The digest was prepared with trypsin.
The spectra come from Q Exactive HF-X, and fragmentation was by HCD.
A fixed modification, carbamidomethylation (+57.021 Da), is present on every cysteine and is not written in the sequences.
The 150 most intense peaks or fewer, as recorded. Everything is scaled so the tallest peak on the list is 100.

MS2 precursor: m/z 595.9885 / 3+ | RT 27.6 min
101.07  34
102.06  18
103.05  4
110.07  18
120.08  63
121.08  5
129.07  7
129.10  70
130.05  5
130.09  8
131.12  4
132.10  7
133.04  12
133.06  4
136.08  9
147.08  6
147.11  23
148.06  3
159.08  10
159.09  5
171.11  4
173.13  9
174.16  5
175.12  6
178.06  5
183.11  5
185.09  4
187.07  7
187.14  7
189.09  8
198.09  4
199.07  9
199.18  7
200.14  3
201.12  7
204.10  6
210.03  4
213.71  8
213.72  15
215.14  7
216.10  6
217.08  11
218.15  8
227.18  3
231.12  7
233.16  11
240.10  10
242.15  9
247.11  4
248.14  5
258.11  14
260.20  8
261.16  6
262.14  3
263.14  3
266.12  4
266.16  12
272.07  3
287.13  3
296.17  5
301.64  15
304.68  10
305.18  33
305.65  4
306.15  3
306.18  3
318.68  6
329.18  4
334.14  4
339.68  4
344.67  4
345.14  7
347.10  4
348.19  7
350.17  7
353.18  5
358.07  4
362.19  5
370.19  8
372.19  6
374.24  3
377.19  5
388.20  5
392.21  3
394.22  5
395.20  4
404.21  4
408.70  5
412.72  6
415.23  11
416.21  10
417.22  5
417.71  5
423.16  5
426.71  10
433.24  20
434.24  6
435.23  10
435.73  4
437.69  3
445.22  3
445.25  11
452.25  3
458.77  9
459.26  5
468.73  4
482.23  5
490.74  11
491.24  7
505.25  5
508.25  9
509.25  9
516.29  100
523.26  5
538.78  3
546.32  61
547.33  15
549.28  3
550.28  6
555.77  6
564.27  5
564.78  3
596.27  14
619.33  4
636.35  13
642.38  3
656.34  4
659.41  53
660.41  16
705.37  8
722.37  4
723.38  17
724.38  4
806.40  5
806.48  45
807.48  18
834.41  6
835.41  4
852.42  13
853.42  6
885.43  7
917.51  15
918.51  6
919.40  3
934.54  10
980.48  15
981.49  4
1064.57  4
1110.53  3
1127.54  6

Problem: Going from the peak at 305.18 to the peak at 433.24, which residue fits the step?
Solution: The residue matching the gap of 128.06 is glutamine (Q), residue mass 128.06.

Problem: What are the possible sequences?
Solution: KHQELSEQFLLQSAK, probability 0.99

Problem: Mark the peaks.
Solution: y_1 (147.11), y_2 (218.15), y_3 (305.18), y_4 (433.24), y_5 (546.32), y_6 (659.41), y_7 (806.48), y_8 (934.54), b_2 (266.16), b_3 (394.22), b_4 (523.26), b_4^2 (262.14), b_5 (636.35), b_5^2 (318.68), b_6 (723.38), b_6^2 (362.19), b_7 (852.42), b_7^2 (426.71), b_8 (980.48), b_8^2 (490.74), b_9 (1127.54), b_9^2 (564.27), y_1-H2O (129.10), y_1-NH3 (130.09), y_2-H2O (200.14), y_2-NH3 (201.12), y_4-H2O (415.23), y_4-NH3 (416.21), y_6-NH3 (642.38), y_8-NH3 (917.51), y_8-H2O^2 (458.77), b_3-NH3 (377.19), b_4-H2O (505.25), b_5-NH3 (619.33), b_6-H2O (705.37), b_6-H2O^2 (353.18), b_7-H2O (834.41), b_7-H2O^2 (417.71), b_8-NH3^2 (482.23), b_9-NH3 (1110.53), b_9-NH3^2 (555.77), SA internal (159.08), SE-CO internal (189.09), QS-H2O internal (198.09), SE-H2O internal (199.07), LL-CO internal (199.18), QS internal (216.10), SE internal (217.08), LL internal (227.18), FL-CO internal (233.16), QE-H2O internal (240.10), LQ internal (242.15), QE internal (258.11), FL internal (261.16), HQ internal (266.12), QSA internal (287.13), LQS internal (329.18), SEQ internal (345.14), FLL internal (374.24), HQEL internal (508.25), imm. Q (101.07), imm. E (102.06), imm. H (110.07), imm. F (120.08), imm. F 13C (121.08), y_3 13C (306.18), y_4-NH3 13C (417.22), y_4 13C (434.24), y_8-H2O^2 13C (459.26), b_8^2 13C (491.24), y_5 13C (547.33), b_9^2 13C (564.78), y_6 13C (660.41), b_6 13C (724.38), y_7 13C (807.48), b_7-H2O 13C (835.41), b_7 13C (853.42), y_8-NH3 13C (918.51), b_8 13C (981.49)

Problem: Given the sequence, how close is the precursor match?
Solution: From the calculated m/z, 595.9880, an error of +0.9 ppm follows.